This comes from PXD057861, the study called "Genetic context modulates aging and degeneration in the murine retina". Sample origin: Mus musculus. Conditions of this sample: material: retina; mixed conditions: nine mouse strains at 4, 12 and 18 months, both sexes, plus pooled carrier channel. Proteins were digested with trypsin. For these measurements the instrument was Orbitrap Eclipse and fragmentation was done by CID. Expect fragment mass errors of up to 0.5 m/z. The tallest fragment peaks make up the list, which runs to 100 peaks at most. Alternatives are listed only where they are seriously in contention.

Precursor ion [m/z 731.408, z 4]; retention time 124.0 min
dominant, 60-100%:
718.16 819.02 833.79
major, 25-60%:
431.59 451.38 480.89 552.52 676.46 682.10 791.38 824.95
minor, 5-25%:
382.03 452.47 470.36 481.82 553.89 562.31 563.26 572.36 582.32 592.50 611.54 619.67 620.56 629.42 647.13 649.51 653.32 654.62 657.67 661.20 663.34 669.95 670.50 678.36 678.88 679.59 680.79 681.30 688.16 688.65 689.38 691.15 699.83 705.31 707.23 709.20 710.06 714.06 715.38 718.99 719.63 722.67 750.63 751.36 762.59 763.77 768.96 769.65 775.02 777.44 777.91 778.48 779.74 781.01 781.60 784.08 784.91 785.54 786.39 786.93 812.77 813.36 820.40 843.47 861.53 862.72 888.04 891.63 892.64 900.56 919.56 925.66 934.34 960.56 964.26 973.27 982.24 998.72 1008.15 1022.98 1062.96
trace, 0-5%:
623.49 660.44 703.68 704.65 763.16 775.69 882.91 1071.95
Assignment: (+304.21)-STVAVVVYDITNVNSFQQTTK(+304.21), 0.99
Modified residues: a TMTpro tag on the N-terminus and a TMTpro tag on K21
Monoisotopic mass: 2921.5995 Da
Cleavages seen: 13 of 20
From protein: Ras-related protein Rab-6A (Rab6a, P35279)
Residues: 86-106
Protein's organism: Mus musculus
Measured neutral mass: 2921.603 Da
Order not shown by the fragments: S1-V3, Y8-I10, T11-N12, N14-S15, F16-Q17
Ions assigned: 451.38 = y1, 452.47 = y1 13C, 480.89 = b7++, 552.52 = y2, 592.50 = b3, 629.42 = y8++, 653.32 = y3, 663.34 = b4, 676.46 = b10++, 678.88 = y9++, 718.16 = b11-H2O++, 762.59 = b5, 781.60 = y4, 833.79 = b13++, 861.53 = b6, 862.72 = b6 13C, 891.63 = y13-H2O++ or y5-H2O, 934.34 = b15++, 960.56 = b7, 982.24 = y14++, 998.72 = b16-H2O++